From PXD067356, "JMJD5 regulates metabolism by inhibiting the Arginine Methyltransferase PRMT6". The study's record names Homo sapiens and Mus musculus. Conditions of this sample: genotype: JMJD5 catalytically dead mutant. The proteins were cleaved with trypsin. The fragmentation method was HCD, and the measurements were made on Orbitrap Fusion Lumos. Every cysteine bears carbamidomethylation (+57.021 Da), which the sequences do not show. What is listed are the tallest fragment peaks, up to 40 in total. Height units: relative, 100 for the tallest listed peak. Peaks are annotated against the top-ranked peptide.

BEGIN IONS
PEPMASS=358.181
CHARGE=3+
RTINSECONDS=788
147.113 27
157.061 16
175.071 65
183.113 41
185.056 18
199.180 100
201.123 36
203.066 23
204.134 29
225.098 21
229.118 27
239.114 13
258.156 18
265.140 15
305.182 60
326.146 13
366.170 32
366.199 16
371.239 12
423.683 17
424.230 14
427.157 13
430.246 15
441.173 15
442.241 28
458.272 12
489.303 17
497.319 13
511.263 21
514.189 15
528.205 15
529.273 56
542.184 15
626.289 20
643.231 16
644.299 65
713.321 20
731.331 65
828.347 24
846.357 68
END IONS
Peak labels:
a(2) 199.180
y(8) 846.357
y(7) 731.331
DS-CO internal 175.071
y(6) 644.299
y(3) 305.182
y(5) 529.273
LD-CO internal 201.123
y(7)++ 366.170
y(2) 204.134
y(4) 442.241
LD internal 229.118
y(1) 147.113
y(8)-H2O 828.347
DS internal 203.066
y(5)-H2O 511.263
SH internal 225.098
y(6)-H2O 626.289
y(7)-H2O 713.321
DS-H2O internal 185.056
y(8)++ 423.683
y(5)++ 265.140
DSHT internal 441.173
y(4)-H2O 424.230
HT internal 239.114
SHT internal 326.146
SDSH internal 427.157
Top candidate: LLDSDSHTGK [0.99]
Modified residues: none
Monoisotopic mass: 1071.5197 Da
Backbone bonds with an ion: 8 of 9
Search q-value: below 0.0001
Source protein: Folliculin-interacting protein 1 (FNIP1, Q8TF40)
Residues: 711-720
Observed mass: 1071.521 Da